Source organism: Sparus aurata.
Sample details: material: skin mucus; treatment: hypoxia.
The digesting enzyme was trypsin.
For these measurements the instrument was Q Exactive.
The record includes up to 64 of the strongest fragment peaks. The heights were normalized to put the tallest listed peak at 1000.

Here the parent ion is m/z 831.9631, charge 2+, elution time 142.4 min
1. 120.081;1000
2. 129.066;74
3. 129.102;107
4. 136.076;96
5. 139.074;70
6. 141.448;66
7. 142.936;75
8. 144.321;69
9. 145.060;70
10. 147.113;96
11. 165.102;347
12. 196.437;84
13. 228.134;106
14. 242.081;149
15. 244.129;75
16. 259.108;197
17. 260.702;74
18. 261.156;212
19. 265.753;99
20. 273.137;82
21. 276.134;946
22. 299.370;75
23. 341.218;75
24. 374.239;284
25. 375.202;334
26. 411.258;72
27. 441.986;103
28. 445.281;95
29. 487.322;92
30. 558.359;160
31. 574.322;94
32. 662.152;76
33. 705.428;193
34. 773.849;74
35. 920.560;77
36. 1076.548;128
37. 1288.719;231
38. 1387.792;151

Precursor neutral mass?
Neutral mass = 2 × (m/z − 1.00728) = 1661.912 Da.

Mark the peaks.
y1 +K 147.113
y2 +N 261.156
y3 +L 374.239
y4 +I 487.322
y5 +A 558.359
y6 +F 705.428
y11 1288.719
y12 +V 1387.792
b2 +FQ 276.134
b3 +V 375.202
y1-H2O 129.102
y2-NH3 244.129
b2-NH3 259.108
int. QV 228.134
int. QVL 341.218
int. IFAI 445.281
imm F 120.081

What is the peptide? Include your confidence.
  FQVLNNEIFAILNK (very strong)

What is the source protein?
Cytoplasmic FMR1-interacting protein (CYFIP1, A0A671VRQ2), residues 1227 to 1240.

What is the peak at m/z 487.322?
The ion at m/z 487.322 is y4, corresponding to the last 4 residues (ILNK), charge 1+.

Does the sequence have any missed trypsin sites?
No site was missed.